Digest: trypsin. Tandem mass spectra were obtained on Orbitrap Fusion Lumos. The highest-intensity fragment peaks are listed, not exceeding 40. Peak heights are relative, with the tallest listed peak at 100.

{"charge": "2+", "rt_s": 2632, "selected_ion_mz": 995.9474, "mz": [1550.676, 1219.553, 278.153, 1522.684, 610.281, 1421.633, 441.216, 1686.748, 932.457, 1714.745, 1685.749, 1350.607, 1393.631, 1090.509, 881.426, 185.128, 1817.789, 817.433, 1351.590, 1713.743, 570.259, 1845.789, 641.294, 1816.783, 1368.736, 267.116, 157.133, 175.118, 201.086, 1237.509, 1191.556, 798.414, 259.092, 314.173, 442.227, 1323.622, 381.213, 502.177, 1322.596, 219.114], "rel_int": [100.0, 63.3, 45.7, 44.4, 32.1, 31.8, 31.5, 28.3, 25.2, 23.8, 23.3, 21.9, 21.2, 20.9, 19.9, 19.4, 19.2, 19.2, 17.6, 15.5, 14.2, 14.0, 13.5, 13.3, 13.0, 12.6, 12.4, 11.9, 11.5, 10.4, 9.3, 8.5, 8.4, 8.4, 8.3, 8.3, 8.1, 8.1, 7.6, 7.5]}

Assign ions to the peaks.
y3 = 441.216, y4 = 570.259, y5 = 641.294, b2 = 185.128, b3 = 314.173, b4 = 442.227, b7 = 798.414, b9 = 1090.509, b10 = 1219.553, b10(2+) = 610.281, b11 = 1350.607, b12 = 1421.633, b13 = 1550.676, a2 = 157.133, a10 = 1191.556, a11 = 1322.596, a12 = 1393.631, a13 = 1522.684, internal AE = 201.086, internal EE = 259.092

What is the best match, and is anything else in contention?
- LAEQAERYEEMAEFM(+15.99)K (confidence 99%)

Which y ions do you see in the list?
y3, y4 and y5.